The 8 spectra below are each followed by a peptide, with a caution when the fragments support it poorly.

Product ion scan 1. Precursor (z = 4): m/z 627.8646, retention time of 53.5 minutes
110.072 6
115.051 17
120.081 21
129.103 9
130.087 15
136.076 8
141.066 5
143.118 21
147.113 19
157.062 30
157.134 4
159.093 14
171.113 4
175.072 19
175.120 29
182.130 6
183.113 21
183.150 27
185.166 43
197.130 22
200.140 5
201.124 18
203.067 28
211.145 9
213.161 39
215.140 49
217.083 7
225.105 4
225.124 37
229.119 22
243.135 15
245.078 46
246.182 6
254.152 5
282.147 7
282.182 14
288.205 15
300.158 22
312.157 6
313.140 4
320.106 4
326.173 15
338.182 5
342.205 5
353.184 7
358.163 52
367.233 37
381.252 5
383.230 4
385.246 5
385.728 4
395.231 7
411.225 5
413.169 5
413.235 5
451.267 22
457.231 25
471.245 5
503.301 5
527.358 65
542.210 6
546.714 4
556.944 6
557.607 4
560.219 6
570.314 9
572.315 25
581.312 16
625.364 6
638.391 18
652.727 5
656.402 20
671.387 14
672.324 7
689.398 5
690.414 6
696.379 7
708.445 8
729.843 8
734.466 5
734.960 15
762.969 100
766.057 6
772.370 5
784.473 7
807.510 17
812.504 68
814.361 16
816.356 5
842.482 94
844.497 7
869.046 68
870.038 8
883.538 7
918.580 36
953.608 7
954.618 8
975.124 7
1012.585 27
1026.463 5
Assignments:
mz,ion
147.113,y1 +K
246.182,y2 +V
953.608,y8
734.466,y13^2
762.969,y14^2 +G
812.504,y15^2 +V
869.046,y16^2 +L
918.580,y17^2 +V
975.124,y18^2 +I
203.067,b2 +SD
560.219,b5 +IDE
772.370,b7 +IV
129.103,y1-H2O
130.087,y1-NH3
413.169,b4-H2O
542.210,b5-H2O
175.072,a2
342.205,int EIV
358.163,int IDE
457.231,int DEIV
471.245,int IDEI
708.445,int PKIQQL
954.618,y8 13C
Leading candidate: SDIDEIVLVGGSTRIPKIQQLVK, fairly high, 90%
Intensity explained: 30%; Order not shown by the fragments: S1-D2, I3-E5, G11-I15, P16-L21

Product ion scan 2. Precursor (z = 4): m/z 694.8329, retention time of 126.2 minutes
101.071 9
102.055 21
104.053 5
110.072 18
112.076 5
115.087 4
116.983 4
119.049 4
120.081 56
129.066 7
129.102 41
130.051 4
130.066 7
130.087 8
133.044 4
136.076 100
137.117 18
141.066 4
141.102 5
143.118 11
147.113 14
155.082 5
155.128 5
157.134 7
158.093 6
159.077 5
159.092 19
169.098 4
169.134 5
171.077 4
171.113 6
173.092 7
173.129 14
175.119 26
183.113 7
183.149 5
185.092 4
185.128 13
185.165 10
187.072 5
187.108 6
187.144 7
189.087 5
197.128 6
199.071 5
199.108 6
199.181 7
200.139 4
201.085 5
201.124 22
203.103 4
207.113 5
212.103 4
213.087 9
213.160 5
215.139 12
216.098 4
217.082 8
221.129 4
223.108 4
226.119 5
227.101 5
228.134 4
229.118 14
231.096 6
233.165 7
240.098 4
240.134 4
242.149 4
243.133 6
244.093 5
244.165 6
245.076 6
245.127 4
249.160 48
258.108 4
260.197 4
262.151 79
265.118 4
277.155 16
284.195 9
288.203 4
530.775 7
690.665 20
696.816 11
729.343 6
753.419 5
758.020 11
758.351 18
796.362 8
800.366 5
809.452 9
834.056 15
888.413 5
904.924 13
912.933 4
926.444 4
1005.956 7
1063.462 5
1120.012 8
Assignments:
mz,ion
175.119,y1 +R
262.151,y2 +S
800.366,y6
758.020,y18^3
796.362,y19^3 +D
834.056,y20^3 +I
888.413,y21^3 +Y
277.155,b2 +IY
158.093,y1-NH3
245.127,y2-NH3
912.933,y14-NH3^2
249.160,a2
102.055,imm. E
120.081,imm. F
136.076,imm. Y
758.351,y18^3 13C
Leading candidate: IYIDSNN(deam)NPERFLRENPYYDSR, very low, 25% or IYIDSN(deam)NNPERFLRENPYYDSR, very low, 20% or IYIDSNNN(deam)PERFLRENPYYDSR, very low, 20% or IYIDSNNNPERFLREN(deam)PYYDSR, very low, 20%
The fragments leave the site open.

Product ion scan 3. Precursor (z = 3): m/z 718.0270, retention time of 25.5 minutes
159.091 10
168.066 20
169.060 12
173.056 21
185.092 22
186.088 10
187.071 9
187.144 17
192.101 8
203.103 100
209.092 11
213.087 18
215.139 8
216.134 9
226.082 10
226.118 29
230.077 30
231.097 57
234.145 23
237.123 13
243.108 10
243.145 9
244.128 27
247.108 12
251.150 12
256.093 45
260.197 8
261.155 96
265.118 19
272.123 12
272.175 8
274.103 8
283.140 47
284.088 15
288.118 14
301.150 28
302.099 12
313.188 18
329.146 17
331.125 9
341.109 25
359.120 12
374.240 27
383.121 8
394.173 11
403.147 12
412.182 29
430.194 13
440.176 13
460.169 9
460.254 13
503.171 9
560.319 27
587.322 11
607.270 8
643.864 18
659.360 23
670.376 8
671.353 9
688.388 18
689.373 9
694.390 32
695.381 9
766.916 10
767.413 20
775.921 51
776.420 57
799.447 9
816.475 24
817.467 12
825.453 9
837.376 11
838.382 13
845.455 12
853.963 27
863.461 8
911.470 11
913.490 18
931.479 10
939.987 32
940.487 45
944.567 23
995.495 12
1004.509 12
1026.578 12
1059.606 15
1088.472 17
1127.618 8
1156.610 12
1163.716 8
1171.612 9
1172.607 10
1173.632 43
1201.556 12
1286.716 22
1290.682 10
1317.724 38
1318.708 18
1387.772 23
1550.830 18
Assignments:
mz,ion
261.155,y2 +NK
374.240,y3 +I
560.319,y4 +W
816.475,y6 +KQ
944.567,y7 +K
1173.632,y9 +ND
587.322,y9^2
1286.716,y10 +L
643.864,y10^2
1387.772,y11 +T
694.390,y11^2
1550.830,y12 +Y
775.921,y12^2
825.453,y13^2 +V
853.963,y14^2 +G
911.470,y15^2 +D
939.987,y16^2 +G
1004.509,y17^2 +E
274.103,b2 +(carb)-TE
331.125,b3 +G
503.171,b5 +DG
243.145,y2-H2O
244.128,y2-NH3
671.353,y5-NH3
799.447,y6-NH3
1156.610,y9-NH3
766.916,y12-H2O^2
767.413,y12-NH3^2
845.455,y14-NH3^2
931.479,y16-NH3^2
995.495,y17-H2O^2
256.093,b2-H2O
230.077,int GDG
272.123,int DGV
284.088,int EGD-H2O
302.099,int EGD
329.146,int GDGV
359.120,int EGDG
159.091,imm. W
776.420,y12^2 13C
940.487,y16^2 13C
Leading candidate: (carb)-TEGDGVYTLNDKKQWINK, high, 99%
Intensity explained: 48%; Order not shown by the fragments: N10-D11, K13-Q14, N17-K18

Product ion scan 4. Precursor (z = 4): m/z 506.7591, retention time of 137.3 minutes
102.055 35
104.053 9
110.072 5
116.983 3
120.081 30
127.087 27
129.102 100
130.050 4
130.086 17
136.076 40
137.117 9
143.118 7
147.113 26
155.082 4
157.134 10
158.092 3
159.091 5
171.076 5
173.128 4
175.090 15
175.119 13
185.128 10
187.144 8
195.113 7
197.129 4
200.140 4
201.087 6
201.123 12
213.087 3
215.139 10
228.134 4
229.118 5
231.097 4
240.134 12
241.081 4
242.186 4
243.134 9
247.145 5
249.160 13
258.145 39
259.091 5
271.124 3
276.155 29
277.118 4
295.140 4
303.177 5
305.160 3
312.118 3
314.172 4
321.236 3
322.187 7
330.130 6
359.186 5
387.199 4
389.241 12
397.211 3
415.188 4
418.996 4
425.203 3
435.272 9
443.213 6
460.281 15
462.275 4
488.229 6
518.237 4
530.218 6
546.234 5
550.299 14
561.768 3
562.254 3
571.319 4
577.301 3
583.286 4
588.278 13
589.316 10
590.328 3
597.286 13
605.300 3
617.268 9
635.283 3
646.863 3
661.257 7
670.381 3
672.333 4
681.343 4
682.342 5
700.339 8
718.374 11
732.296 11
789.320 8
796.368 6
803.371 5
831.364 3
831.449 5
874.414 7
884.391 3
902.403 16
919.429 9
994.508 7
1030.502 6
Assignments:
mz,ion
147.113,y1 +K
276.155,y2 +E
389.241,y3 +I
460.281,y4 +A
589.316,y5 +E
718.374,y6 +E
831.449,y7 +I
994.508,y8 +Y
646.863,y11^2 +GLK
359.186,b3 +AMR
488.229,b4 +E
617.268,b5 +E
732.296,b6 +N(deam)
789.320,b7 +G
902.403,b8 +L
1030.502,b9 +K
597.286,b10^2 +Y
129.102,y1-H2O
130.086,y1-NH3
258.145,y2-H2O
884.391,b8-H2O
588.278,b10-H2O^2
175.090,a2
874.414,a8
312.118,int EEA-H2O
314.172,int EAI
330.130,int EEA
443.213,int IEEA
462.275,int GLKY
530.218,int REEN(deam)
546.234,int MREE
102.055,imm. E
104.053,imm. M
136.076,imm. Y
Leading candidate: AMREEN(deam)GLKYIEEAIEK, high, 99%
Intensity explained: 55%; Order not shown by the fragments: A1-R3

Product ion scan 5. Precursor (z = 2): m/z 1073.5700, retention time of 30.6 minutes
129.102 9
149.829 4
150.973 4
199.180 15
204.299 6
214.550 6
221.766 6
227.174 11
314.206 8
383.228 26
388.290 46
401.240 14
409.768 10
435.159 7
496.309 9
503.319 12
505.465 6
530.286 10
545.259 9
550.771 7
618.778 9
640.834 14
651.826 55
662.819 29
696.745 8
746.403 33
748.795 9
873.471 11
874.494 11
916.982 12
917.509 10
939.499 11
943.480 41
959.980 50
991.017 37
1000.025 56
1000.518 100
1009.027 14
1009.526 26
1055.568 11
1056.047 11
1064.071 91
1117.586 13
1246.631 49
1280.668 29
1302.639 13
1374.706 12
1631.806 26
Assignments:
mz,ion
388.290,y3 +KLK
503.319,y4 +D
746.403,y7 +GGE
874.494,y8 +K
1117.586,y10 +EN
1246.631,y11 +E
1374.706,y12 +K
1631.806,y14 +EQ
959.980,y17^2 +SSI
227.174,b2 +II
314.206,b3 +S
401.240,b4 +S
943.480,b17^2
1000.025,b18^2 +L
129.102,y1-H2O
383.228,b4-H2O
496.309,b5-H2O
991.017,b18-H2O^2
199.180,a2
1064.071,parent-H2O^2
1000.518,b18^2 13C
Leading candidate: IISSIEQKEENKGGEDKLK picked at isotope +1, fairly high, 90%
Intensity explained: 66%; Order not shown by the fragments: E6-Q7, E10-N11, G13-E15

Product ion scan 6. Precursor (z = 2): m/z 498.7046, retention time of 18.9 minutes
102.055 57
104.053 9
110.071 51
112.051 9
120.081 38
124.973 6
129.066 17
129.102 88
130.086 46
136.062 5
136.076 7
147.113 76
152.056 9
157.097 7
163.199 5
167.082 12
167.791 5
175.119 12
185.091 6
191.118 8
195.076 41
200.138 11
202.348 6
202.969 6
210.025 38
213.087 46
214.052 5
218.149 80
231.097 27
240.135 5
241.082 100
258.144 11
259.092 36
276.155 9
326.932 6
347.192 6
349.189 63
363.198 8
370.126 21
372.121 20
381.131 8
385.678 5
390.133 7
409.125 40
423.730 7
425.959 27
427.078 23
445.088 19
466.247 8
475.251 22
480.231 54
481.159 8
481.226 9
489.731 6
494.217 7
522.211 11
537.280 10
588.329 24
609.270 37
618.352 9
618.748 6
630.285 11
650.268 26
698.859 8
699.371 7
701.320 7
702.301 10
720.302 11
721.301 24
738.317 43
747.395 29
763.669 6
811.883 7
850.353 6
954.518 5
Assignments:
mz,ion
147.113,y1 +K
218.149,y2 +A
349.189,y3 +M
480.231,y4 +M
609.270,y5 +E
738.317,y6 +E
259.092,b2 +Q(deam)E
129.102,y1-H2O
130.086,y1-NH3
200.138,y2-H2O
720.302,y6-H2O
241.082,b2-H2O
370.126,b3-H2O
102.055,a1
231.097,a2
372.121,int EEM-H2O
390.133,int EEM
104.053,imm. M
Leading candidate: Q(deam)EEEMMAK, high, 99%
Intensity explained: 50%; Order not shown by the fragments: Q1-E2

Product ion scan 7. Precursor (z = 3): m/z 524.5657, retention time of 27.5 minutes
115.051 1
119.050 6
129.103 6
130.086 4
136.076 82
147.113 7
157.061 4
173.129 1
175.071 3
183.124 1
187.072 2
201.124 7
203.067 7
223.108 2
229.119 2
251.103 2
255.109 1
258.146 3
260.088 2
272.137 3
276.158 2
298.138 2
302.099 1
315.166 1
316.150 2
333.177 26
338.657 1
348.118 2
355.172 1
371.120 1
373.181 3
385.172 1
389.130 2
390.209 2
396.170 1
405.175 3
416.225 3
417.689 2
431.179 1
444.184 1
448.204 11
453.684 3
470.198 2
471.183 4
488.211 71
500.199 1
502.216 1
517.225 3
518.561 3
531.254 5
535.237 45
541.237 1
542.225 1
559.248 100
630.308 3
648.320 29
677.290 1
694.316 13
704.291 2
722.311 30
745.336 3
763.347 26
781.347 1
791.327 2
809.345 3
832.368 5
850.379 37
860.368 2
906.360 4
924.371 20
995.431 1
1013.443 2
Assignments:
mz,ion
147.113,y1 +K
276.158,y2 +E
333.177,y3 +G
448.204,y4 +D
535.237,y5 +S
648.320,y6 +L
763.347,y7 +D
850.379,y8 +S
1013.443,y9 +Y
272.137,b2 +RD
373.181,b3 +T
488.211,b4 +D
559.248,b5 +A
722.311,b6 +Y
809.345,b7 +S
405.175,b7^2
924.371,b8 +D
129.103,y1-H2O
130.086,y1-NH3
258.146,y2-H2O
315.166,y3-H2O
316.150,y3-NH3
431.179,y4-NH3
517.225,y5-H2O
630.308,y6-H2O
745.336,y7-H2O
832.368,y8-H2O
995.431,y9-H2O
255.109,b2-NH3
355.172,b3-H2O
470.198,b4-H2O
471.183,b4-NH3
541.237,b5-H2O
542.225,b5-NH3
791.327,b7-H2O
396.170,b7-H2O^2
906.360,b8-H2O
453.684,b8-H2O^2
531.254,a5
694.316,a6
781.347,a7
518.561,parent-H2O^3
173.129,int LS-CO
175.071,int SD-CO
187.072,int DA
201.124,int LS
203.067,int SD
223.108,int YS-CO
229.119,int DL
251.103,int YS
260.088,int SDG
302.099,int DGE
389.130,int SDGE
136.076,imm. Y
Leading candidate: RDTDAYSDLSDGEK, high, 99%
Intensity explained: 95%; Order not shown by the fragments: R1-D2

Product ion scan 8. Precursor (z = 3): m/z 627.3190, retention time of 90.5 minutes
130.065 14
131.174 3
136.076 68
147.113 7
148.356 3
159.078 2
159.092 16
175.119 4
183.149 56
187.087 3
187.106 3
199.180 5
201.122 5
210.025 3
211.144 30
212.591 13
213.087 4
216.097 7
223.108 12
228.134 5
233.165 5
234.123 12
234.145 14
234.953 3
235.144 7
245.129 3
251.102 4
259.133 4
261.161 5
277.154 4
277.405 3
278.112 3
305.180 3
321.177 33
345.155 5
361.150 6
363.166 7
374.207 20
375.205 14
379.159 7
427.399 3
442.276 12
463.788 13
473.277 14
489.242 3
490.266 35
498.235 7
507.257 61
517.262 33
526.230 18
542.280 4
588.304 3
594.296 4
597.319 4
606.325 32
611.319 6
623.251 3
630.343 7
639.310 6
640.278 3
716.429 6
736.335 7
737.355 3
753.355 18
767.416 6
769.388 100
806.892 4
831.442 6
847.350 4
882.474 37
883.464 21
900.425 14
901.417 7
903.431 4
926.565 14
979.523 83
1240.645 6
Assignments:
mz,ion
147.113,y1 +K
234.145,y2 +S
321.177,y3 +S
507.257,y4 +W
606.325,y5 +V
769.388,y6 +Y
882.474,y7 +I
979.523,y8 +P
490.266,y8^2
1240.645,y10 +NF
251.102,b2 +YS
379.159,b3 +Q
526.230,b4 +F
639.310,b5 +I
753.355,b6 +N
900.425,b7 +F
489.242,y4-H2O
245.129,y4-H2O^2
361.150,b3-H2O
736.335,b6-NH3
223.108,a2
498.235,a4
611.319,a5
183.149,int PI-CO
211.144,int PI
216.097,int SQ
228.134,int IN
233.165,int FI-CO
261.161,int FI
277.154,int IY
345.155,int SQF-H2O
363.166,int SQF
374.207,int PIY
375.205,int FIN
473.277,int PIYV
136.076,imm. Y
159.092,imm. W
Leading candidate: YSQFINFPIYVWSSK picked at isotope +1, fairly high, 90%
Intensity explained: 75%; Order not shown by the fragments: Y1-S2

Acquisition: Sample organism: Homo sapiens. The protease used was trypsin. Fragmentation = HCD.